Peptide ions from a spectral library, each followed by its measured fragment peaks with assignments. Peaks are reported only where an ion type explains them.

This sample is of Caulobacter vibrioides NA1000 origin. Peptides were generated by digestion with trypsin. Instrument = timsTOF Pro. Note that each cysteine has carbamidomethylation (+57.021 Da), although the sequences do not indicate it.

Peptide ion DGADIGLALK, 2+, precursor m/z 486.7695
242.148 / 95 = internal GLA
244.094 / 53 = b3
260.194 / 130 = y2
286.141 / 40 = internal DIG
331.237 / 68 = y3
355.231 / 152 = internal IGLA
359.119 / 292 = b4
444.314 / 92 = y4
454.191 / 56 = b5-18
472.200 / 137 = b5
501.338 / 728 = y5
614.420 / 687 = y6
642.309 / 67 = b7
695.331 / 53 = b8-18
711.433 / 109 = y7-18
712.420 / 71 = y7-17
713.351 / 60 = b8
729.444 / 999 = y7
800.490 / 224 = y8
P(correct): 0.99

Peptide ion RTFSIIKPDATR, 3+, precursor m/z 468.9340
335.682 / 52 = y6-17(2+)
347.201 / 168 = y3
462.227 / 186 = y4
462.936 / 72 = p-18(3+)
474.244 / 27 = b4-18
492.253 / 212 = b4
541.271 / 35 = y5-18
542.262 / 36 = y5-17
559.282 / 999 = y5
574.332 / 41 = y10(2+)
577.342 / 553 = a5
605.339 / 521 = b5
687.378 / 196 = y6
690.430 / 475 = a6
718.424 / 315 = b6
800.464 / 46 = y7
1404.792 / 247 = p
P(correct): 0.99

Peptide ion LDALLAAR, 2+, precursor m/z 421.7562
229.115 / 140 = b2
246.154 / 76 = y2
300.155 / 74 = b3
300.169 / 172 = y3-17
430.271 / 231 = y4
543.360 / 566 = y5
614.395 / 999 = y6
729.424 / 837 = y7
P(correct): 0.90
Competing matches: IDALLAAR (confidence 0.10)

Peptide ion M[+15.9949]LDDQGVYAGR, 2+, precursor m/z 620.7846
233.129 / 74 = a2
312.155 / 63 = b3-64
466.238 / 577 = y4
565.307 / 125 = y5
611.774 / 406 = p-18(2+)
612.257 / 60 = b6-64
750.381 / 233 = y7
758.305 / 80 = b7-17
775.320 / 112 = b7
865.413 / 308 = y8
980.439 / 770 = y9
1240.555 / 999 = p
P(correct): 0.99

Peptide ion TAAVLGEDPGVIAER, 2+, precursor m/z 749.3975
244.125 / 107 = b3
300.153 / 56 = internal LGE
315.200 / 139 = a4
343.196 / 374 = b4
355.233 / 37 = internal AAVL
375.196 / 47 = y3
415.182 / 60 = internal LGED
428.284 / 48 = a5
428.725 / 73 = y8(2+)
438.267 / 53 = b5-18
456.282 / 123 = b5
488.279 / 121 = y4
578.298 / 81 = y11(2+)
587.341 / 39 = y5
698.858 / 67 = y14(2+)
740.892 / 75 = p-17(2+)
741.424 / 580 = y7
757.360 / 37 = b8
856.446 / 360 = y8
1042.514 / 999 = y10
1155.604 / 652 = y11
1254.672 / 162 = y12
1325.704 / 134 = y13
P(correct): 0.99

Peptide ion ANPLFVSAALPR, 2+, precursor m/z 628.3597
272.168 / 31 = y2
358.210 / 200 = internal PLF
368.231 / 70 = y3-17
379.194 / 67 = b4-17
385.256 / 102 = y3
396.219 / 61 = b4
456.287 / 84 = y4
457.281 / 86 = internal PLFV
526.263 / 187 = b5-17
527.305 / 47 = y10-17(2+)
527.327 / 240 = y5
535.821 / 626 = y10(2+)
536.324 / 647 = y10(2+) iso1
543.285 / 62 = b5
592.849 / 63 = y11(2+)
597.341 / 80 = y6-17
614.360 / 999 = y6
619.838 / 81 = p-17(2+)
642.362 / 59 = b6
713.429 / 820 = y7
800.422 / 105 = b8
860.499 / 861 = y8
871.471 / 31 = b9
973.577 / 75 = y9
1070.637 / 153 = y10
P(correct): 0.99